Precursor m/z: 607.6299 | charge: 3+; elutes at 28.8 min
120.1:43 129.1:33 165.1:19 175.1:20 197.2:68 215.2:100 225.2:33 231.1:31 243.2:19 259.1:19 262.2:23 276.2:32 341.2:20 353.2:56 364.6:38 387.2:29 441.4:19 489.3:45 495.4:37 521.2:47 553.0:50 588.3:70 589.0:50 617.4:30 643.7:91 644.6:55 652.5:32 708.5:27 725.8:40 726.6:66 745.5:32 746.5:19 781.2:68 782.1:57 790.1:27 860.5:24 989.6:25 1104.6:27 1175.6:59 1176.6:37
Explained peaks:
a2	215.2
y10^2+	588.3
y10	1175.6
b3-18	353.2
y9^2+	553.0
y4	489.3
immonium F	120.1
y12^2+	725.8
y10 M+1	1176.6
y8^2+	495.4
b2-18	225.2
y11^2+	652.5
y6	745.5
y5	617.4
y9	1104.6
y13^2+	790.1
y8	989.6
y7	860.5
y2	262.2
y1	175.1
b2	243.2
y6 M+1	746.5
Candidates, best first: {"EIQFQADEDQKNLSR": "99%"}
Molecular formula: C76H121N23O29; Precursor mass error: -1.2 ppm; Intensity explained: 53%; Bond coverage: 12 of 14; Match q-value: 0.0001; Measured neutral mass: 1819.868 Da

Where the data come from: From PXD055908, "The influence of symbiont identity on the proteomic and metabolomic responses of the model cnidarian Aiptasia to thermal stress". The sample material stems from Exaiptasia diaphana. Experimental condition: material: host tissue fraction (symbionts removed). Protease for the digest: trypsin. Instrument: Orbitrap Fusion Lumos (fragmentation by HCD). Expect fragment mass errors of up to 0.5 m/z.